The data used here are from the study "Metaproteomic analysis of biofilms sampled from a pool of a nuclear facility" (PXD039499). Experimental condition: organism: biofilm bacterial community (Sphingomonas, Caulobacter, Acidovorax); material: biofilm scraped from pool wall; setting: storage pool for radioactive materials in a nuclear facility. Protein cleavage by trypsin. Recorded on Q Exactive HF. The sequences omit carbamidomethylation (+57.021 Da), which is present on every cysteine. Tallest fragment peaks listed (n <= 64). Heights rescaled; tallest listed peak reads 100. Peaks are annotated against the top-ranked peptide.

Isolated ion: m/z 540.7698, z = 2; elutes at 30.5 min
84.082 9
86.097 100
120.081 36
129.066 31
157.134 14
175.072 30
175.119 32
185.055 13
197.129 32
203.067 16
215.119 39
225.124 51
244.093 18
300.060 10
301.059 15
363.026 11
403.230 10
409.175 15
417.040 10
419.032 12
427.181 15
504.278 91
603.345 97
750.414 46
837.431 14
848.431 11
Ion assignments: {"immonium F": 120.081, "b2": 129.066, "DS-CO internal": 175.072, "y1": 175.119, "DS-H2O internal": 185.055, "DS internal": 203.067, "b3": 244.093, "y3": 403.230, "y4": 504.278, "y5": 603.345, "y6": 750.414}
Peptide call: AGDSFVTVER
Match confidence: confident
Next best: none in contention
PTMs: none
Error: +0.3 ppm
Backbone bonds with an ion: 7 of 9
Observed mass: 1079.525 Da
Residues the ladder does not order: A1-G2, V8-E9